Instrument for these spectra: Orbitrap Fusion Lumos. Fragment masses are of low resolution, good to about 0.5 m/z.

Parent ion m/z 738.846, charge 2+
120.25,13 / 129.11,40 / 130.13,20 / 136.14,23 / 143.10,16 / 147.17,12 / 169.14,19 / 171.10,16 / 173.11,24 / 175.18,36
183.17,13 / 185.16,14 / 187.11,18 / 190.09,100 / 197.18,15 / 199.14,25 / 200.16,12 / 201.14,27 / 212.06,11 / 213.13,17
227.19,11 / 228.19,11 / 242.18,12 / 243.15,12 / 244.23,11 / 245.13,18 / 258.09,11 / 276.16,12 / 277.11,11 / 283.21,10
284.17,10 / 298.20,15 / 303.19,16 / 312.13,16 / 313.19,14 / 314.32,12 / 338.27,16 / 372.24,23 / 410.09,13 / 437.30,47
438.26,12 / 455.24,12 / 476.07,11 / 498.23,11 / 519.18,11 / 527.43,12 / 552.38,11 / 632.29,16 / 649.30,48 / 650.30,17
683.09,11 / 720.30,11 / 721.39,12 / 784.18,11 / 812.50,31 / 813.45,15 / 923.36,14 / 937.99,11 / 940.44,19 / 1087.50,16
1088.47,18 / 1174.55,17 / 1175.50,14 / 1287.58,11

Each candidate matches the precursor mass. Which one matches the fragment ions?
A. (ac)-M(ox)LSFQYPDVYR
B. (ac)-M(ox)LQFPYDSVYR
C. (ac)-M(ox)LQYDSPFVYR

A, (ac)-M(ox)LSFQYPDVYR. The counts of b and y ions that match are 12 for A, 7 for B and 7 for C.

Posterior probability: 0.99
Fragment matches: 175.18 y1+; 338.27 y2+; 437.30 y3+; 552.38 y4+; 649.30 y5+; 812.50 y6+; 940.44 y7+; 1087.50 y8+; 1174.55 y9+; 1287.58 y10+; 190.09 b1+; 303.19 b2+; 372.24 b3-H2O+; 519.18 b4-H2O+; 120.25 immonium F; 136.14 immonium Y; 438.26 y3+ M+1; 650.30 y5+ M+1; 813.45 y6+ M+1; 1175.50 y9+ M+1